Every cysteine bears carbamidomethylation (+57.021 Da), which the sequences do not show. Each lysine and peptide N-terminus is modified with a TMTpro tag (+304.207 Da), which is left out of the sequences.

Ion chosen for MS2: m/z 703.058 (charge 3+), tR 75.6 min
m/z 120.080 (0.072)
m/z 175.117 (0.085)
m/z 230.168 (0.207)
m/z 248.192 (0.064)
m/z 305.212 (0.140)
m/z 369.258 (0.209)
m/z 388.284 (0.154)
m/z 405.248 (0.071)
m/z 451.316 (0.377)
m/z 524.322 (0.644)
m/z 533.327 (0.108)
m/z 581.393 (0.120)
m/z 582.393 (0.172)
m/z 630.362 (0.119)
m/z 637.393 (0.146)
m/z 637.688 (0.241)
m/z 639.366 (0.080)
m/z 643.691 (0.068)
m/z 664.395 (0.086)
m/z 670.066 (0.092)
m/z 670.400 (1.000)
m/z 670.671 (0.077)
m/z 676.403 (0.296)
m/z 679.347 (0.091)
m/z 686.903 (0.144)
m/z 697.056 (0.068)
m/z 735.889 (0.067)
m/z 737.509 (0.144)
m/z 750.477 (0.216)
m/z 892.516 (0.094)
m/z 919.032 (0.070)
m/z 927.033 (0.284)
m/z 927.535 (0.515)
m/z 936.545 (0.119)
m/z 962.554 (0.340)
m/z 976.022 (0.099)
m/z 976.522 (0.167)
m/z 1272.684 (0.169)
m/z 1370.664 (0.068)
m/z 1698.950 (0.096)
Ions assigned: 451.316 [y1+]; 637.393 [y2+]; 750.477 [y3+]; 962.554 [y5+]; 1370.664 [y9+]; 737.509 [b1+]; 369.258 [b1++]; 679.347 [b7++]; 735.889 [b8++]; 1272.684 [y9-H3PO4+]; 524.322 [b5-H3PO4++]; 630.362 [b7-H3PO4++]; 686.903 [b8-H3PO4++]; 670.400 [p-H3PO4+++]; 697.056 [p-H2O+++]; 305.212 [whole tag]
ID: KPSGS[+79.9663]PDLWK
Probability: 95%
Modified residues: phosphorylation on S5
Chemical formula: C75[13C]21H155N16[15N]6O27P
Calculated mass: 2106.1696 Da
Backbone bonds with an ion: 5 of 9
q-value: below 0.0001
From protein: Chromosome alignment-maintaining phosphoprotein 1 (CHAMP1, Q96JM3)
Residues: 441-450
Protein's organism: Homo sapiens
Precursor neutral mass: 2106.152 Da
Order not fixed by the main ion series: P2-S5, P6-D7

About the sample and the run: Organisms in this study: Homo sapiens and Bos taurus. Sample conditions: strain: Expi293; material: cell line tryptic peptides; treatment: pooled quench conditions; extract: phosphopeptide enriched (Zr IMAC); pooled channels: Tris, hydroxylamine, methylamine quench. The proteins underwent trypsin digestion. Fragment spectra were generated by HCD and measured on Orbitrap Ascend.